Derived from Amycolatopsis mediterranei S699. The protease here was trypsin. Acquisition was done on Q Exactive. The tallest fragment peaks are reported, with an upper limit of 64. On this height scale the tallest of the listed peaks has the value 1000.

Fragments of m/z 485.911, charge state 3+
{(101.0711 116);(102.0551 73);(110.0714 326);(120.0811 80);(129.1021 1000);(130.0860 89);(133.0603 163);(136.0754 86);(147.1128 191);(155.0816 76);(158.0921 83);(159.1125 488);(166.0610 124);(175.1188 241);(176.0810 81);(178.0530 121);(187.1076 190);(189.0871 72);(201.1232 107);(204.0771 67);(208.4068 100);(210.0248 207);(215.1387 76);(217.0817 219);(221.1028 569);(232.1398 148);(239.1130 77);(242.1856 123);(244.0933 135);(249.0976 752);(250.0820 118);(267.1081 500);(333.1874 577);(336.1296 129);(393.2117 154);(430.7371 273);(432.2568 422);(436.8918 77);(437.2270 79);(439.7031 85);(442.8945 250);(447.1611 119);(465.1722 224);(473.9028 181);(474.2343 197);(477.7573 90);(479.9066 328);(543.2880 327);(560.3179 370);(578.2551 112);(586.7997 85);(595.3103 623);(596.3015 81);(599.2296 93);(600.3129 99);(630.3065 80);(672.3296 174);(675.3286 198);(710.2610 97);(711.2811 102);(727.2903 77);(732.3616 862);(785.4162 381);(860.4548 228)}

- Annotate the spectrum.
  175.1188 -> y1 | 232.1398 -> y2 | 333.1874 -> y3 | 432.2568 -> y4 | 560.3179 -> y5 | 732.3616 -> y7 | 860.4548 -> y8 | 430.7371 -> y8 2+ | 595.3103 -> y11 2+ | 442.8945 -> y12 3+ | 267.1081 -> b2 | 158.0921 -> y1-NH3 | 543.2880 -> y5-NH3 | 586.7997 -> y11-NH3 2+ | 249.0976 -> b2-H2O | 336.1296 -> b3-H2O | 465.1722 -> b4-H2O | 578.2551 -> b5-H2O | 439.7031 -> b8-H2O 2+ | 102.0551 -> a1 | 239.1130 -> a2 | 479.9066 -> p-H2O 3+ | 189.0871 -> int. SE-CO | 201.1232 -> int. VT | 217.0817 -> int. SE | 242.1856 -> int. LK | 244.0933 -> int. DQ | 101.0711 -> Q immonium | 110.0714 -> H immonium

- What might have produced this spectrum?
  EHSELKGDQVTGR
Estimated probability: 0.99